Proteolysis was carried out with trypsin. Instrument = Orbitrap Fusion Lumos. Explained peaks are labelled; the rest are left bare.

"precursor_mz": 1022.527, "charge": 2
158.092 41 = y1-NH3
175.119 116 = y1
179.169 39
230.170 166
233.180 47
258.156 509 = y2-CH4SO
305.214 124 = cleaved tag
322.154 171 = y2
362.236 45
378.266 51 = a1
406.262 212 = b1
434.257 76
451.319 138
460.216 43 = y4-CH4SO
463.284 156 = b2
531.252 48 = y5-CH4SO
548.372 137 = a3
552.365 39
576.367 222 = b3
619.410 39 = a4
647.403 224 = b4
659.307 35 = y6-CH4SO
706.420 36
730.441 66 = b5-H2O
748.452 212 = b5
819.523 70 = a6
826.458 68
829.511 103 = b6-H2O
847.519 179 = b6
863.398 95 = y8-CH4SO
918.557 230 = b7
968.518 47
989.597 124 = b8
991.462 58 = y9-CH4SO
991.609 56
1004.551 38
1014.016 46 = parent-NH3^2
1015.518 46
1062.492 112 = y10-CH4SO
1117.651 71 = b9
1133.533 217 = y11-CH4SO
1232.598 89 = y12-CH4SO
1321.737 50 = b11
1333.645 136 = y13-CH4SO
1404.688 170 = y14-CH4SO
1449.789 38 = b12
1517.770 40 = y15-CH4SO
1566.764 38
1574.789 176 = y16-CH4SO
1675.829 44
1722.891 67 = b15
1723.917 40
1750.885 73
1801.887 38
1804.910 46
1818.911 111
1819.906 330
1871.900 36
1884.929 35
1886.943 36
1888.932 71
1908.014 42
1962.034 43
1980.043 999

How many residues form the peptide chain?
Residues: 17.

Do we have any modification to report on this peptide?
Yes. What should be reported: a TMTpro tag on the N-terminus and oxidation on M16.

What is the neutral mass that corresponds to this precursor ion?
Mass (neutral) 2043.039 Da, computed as (m/z − 1.00728) × 2.

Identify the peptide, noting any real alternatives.
  [+304.2071]-TGLATVAAQGFQASDM[+15.9949]R | very strong, 99%

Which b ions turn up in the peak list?
b1, b2, b3, b4, b5, b6, b7, b8, b9, b11, b12 and b15.